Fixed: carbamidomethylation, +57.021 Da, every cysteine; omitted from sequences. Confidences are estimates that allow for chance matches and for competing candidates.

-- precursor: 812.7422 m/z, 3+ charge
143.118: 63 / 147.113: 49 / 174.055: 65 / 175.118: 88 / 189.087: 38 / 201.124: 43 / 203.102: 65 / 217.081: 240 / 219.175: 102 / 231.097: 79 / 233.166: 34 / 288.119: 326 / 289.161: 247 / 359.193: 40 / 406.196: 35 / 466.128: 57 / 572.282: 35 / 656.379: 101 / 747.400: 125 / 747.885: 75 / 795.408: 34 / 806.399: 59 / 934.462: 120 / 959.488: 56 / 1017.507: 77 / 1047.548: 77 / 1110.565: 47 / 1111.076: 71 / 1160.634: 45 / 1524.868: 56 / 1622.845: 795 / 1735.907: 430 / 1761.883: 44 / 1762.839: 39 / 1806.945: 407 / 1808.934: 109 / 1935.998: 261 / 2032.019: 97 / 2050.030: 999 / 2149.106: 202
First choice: TDAVNEALESLESVLRHPADNR
Assignment confidence: 0.99
PTMs: none | Chemical formula: C101H166N32O38 | Precursor error: +0.3 ppm | Backbone bonds with an ion: 11 of 21 | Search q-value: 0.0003 | From protein: Utrophin (UTRN, P46939) | Organism: Homo sapiens | Residues the ladder does not order: T1-D2, S10-H17, P18-D20
Annotation:
143.118: 63 <unassigned> / 147.113: 49 <unassigned> / 174.055: 65 <unassigned> / 175.118: 88 <y1> / 189.087: 38 <a2> / 201.124: 43 <int SL> / 203.102: 65 <unassigned> / 217.081: 240 <b2> / 219.175: 102 <unassigned> / 231.097: 79 <unassigned> / 233.166: 34 <unassigned> / 288.119: 326 <b3> / 289.161: 247 <y2> / 359.193: 40 <unassigned> / 406.196: 35 <unassigned> / 466.128: 57 <unassigned> / 572.282: 35 <y5> / 656.379: 101 <unassigned> / 747.400: 125 <y13^2> / 747.885: 75 <unassigned> / 795.408: 34 <unassigned> / 806.399: 59 <unassigned> / 934.462: 120 <unassigned> / 959.488: 56 <y17-18^2> / 1017.507: 77 <unassigned> / 1047.548: 77 <unassigned> / 1110.565: 47 <y20^2> / 1111.076: 71 <y20^2 iso1> / 1160.634: 45 <unassigned> / 1524.868: 56 <unassigned> / 1622.845: 795 <y14> / 1735.907: 430 <y15> / 1761.883: 44 <unassigned> / 1762.839: 39 <unassigned> / 1806.945: 407 <y16> / 1808.934: 109 <unassigned> / 1935.998: 261 <y17> / 2032.019: 97 <y18-18> / 2050.030: 999 <y18> / 2149.106: 202 <y19>

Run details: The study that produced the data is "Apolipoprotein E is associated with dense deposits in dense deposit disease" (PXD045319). Organism(s): Homo sapiens. Experimental condition: material: laser-microdissected glomeruli (FFPE kidney biopsy); clinical group: C3 glomerulonephritis. enzyme=trypsin.